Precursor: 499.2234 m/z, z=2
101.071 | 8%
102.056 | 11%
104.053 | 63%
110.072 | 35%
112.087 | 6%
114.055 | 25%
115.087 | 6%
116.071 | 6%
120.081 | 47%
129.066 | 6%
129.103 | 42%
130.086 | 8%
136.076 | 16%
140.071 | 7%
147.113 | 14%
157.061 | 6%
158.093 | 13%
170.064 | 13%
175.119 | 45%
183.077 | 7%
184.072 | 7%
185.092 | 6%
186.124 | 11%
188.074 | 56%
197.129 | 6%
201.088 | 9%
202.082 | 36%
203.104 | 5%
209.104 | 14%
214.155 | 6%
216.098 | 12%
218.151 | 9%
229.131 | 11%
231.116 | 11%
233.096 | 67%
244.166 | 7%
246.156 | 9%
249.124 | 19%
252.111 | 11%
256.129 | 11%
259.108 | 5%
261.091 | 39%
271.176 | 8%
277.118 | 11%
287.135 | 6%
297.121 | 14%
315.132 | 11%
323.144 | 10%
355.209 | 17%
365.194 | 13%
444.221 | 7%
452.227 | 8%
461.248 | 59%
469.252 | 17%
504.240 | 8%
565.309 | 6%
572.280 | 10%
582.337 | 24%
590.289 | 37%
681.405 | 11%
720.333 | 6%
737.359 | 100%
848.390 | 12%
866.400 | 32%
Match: MEFESQAR, 0.99
Modifications: none | Molecular formula: C41H64N12O15S | Mass error: -1.2 ppm | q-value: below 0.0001 | Protein: Transcriptional repressor rco-1 (rco-1, P78706) | Organism: Neurospora crassa | Neutral mass: 996.432 Da
Annotated peaks:
101.071,imm(Q)
102.056,imm(E)
104.053,imm(M)
112.087,imm(R-17)
120.081,imm(F)
158.093,y1-17
175.119,y1
216.098,internal SQ
229.131,y2-17
233.096,a2
246.156,y2
249.124,internal EF-28
259.108,internal EF-18
261.091,b2
277.118,internal EF
287.135,y5-17^2+
444.221,y4-17
461.248,y4
572.280,y5-18
590.289,y5
720.333,y6-17
737.359,y6
848.390,y7-18
866.400,y7

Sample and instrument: The sample was obtained from Neurospora crassa. Sample details: strain: FGSC 2489; genotype: wild type; medium: Vogel's salts, pre-grown on 2% sucrose; treatment: D-galacturonic acid + L-rhamnose; dose: 1 mM each; time: 2 minute. Proteolytic enzyme: trypsin. Spectrometer: Q Exactive.